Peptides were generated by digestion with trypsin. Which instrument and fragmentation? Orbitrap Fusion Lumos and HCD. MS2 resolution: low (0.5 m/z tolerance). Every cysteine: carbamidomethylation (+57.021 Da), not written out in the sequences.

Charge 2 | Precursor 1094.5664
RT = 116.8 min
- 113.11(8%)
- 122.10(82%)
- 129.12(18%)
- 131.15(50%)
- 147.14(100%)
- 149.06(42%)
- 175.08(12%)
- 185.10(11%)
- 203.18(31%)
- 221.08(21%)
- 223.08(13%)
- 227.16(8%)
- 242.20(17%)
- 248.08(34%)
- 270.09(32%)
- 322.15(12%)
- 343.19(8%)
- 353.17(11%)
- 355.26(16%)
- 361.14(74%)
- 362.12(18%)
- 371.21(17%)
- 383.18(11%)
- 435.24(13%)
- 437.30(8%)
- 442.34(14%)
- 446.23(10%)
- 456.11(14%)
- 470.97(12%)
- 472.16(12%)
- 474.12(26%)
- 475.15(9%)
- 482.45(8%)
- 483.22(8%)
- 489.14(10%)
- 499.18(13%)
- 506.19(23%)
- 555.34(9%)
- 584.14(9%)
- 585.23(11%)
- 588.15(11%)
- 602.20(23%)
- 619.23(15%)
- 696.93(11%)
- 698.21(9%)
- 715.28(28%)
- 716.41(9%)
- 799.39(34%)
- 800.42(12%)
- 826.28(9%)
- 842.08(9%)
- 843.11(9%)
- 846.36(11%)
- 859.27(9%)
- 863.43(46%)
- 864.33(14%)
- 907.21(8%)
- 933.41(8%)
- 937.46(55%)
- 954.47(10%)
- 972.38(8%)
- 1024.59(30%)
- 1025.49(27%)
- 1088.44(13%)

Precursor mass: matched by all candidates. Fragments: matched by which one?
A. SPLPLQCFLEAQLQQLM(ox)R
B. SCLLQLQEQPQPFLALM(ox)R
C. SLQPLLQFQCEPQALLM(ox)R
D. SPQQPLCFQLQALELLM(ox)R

Answer B: SCLLQLQEQPQPFLALM(ox)R. Count of matched b and y ions: 5 for A, 14 for B, 4 for C and 5 for D.

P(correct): 99%
Fragment annotation:
b3 361.14
y7 863.43
b2 248.08
b6 715.28
b4 474.12
b5 602.20
y4 506.19
b3 M+1 362.12
y5 619.23
b4-H2O 456.11
y7 M+1 864.33
y3 435.24
y9 1088.44
y1 175.08
y2 322.15
y7-NH3 846.36
b5-NH3 585.23
a4 446.23
b8-H2O 954.47
y4-NH3 489.14
b4 M+1 475.15
b6 M+1 716.41
b6-NH3 698.21
b7-NH3 826.28
b5-H2O 584.14
b8 972.38